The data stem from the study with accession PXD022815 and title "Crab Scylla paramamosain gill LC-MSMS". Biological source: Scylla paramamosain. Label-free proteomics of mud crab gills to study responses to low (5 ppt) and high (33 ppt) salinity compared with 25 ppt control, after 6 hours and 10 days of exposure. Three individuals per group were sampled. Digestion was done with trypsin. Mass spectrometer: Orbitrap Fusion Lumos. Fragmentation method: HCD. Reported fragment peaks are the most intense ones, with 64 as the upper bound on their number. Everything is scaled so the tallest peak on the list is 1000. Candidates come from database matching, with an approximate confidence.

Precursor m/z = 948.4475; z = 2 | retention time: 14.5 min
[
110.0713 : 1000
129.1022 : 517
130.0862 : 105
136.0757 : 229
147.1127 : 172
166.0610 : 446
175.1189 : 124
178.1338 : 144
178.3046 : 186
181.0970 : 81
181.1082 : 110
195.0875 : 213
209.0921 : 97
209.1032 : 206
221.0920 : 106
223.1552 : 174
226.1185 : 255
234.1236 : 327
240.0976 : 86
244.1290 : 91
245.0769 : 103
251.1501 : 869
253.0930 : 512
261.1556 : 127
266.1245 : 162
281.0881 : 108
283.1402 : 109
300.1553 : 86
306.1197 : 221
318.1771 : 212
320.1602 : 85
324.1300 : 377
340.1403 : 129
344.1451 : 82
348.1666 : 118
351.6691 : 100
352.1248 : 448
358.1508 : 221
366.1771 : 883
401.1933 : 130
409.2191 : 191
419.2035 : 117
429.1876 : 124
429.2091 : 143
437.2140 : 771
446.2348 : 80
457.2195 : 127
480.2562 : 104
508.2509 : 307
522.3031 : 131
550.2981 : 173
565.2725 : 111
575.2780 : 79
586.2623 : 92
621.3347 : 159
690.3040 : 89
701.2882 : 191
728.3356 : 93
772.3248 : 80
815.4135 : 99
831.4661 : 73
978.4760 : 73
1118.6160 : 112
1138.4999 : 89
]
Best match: IHDAIAHGYVEDEQGNK 99%
Elemental formula: C81H122N24O29; Calculated mass: 1894.8810 Da; Matched intensity: 69%; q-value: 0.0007; Observed mass: 1894.880 Da; Residues whose order the peaks leave open: I1-H2, V10-E11
Peak annotations: 110.0713 [imm H], 129.1022 [y1-H2O], 130.0862 [y1-NH3], 136.0757 [imm Y], 147.1127 [y1], 181.1082 [int AH-CO], 195.0875 [int HG], 209.1032 [int AH], 221.0920 [int GY], 223.1552 [a2], 244.1290 [y2-NH3], 245.0769 [int ED], 251.1501 [b2], 253.0930 [int HD], 261.1556 [y2], 266.1245 [int AHG], 300.1553 [int DAI], 318.1771 [y3], 320.1602 [int GYV], 324.1300 [int HDA], 344.1451 [int VED], 348.1666 [b3-H2O], 358.1508 [int HGY], 366.1771 [b3], 409.2191 [a4], 419.2035 [b4-H2O], 429.1876 [int AHGY], 429.2091 [y4-NH3], 437.2140 [b4], 446.2348 [y4], 457.2195 [int HGYV], 522.3031 [a5], 550.2981 [b5], 575.2780 [y5], 621.3347 [b6], 690.3040 [y6], 815.4135 [b8], 978.4760 [b9], 1138.4999 [y10]